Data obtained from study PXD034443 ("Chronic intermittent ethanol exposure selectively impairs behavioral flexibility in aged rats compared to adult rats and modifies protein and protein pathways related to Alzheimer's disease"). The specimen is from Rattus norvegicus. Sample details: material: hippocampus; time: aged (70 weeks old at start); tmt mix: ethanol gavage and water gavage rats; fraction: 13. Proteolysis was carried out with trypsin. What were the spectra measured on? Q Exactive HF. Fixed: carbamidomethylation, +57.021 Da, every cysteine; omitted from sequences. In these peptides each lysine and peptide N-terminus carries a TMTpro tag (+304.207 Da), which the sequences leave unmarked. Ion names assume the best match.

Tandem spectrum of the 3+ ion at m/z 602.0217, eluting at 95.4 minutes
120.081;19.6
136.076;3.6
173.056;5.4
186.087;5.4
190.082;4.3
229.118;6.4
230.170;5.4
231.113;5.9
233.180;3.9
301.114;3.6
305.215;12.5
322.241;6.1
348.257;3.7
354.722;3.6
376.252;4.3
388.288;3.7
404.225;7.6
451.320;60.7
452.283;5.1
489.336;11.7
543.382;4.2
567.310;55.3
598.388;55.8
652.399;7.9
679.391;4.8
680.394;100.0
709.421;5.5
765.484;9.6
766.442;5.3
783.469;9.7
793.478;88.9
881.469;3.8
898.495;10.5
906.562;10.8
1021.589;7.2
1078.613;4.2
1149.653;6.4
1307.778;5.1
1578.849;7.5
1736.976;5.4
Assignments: {"451.32": "y1 +K", "598.39": "y2 +F", "783.47": "y4 +GQ", "898.50": "y5 +D", "452.28": "b1 +F", "567.31": "b2 +D", "680.39": "b3 +L", "793.48": "b4 +L", "906.56": "b5 +L", "1021.59": "b6 +D", "1078.61": "b7 +G", "709.42": "y3-NH3", "766.44": "y4-NH3", "881.47": "y5-NH3", "652.40": "a3", "765.48": "a4", "173.06": "int. DG", "186.09": "int. GQ", "229.12": "int. DL", "301.11": "int. DGQ", "120.08": "immonium F", "305.22": "whole tag"}
Suggested sequence: FDLLLDGQFK (firm, 99%)
Molecular formula: C73[13C]14H136N14[15N]4O22
Calculated mass: 1803.0428 Da
Intensity explained: 84%
Cleavages seen: 9 of 9
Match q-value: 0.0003
Species: Rattus norvegicus
Residues the ladder does not order: none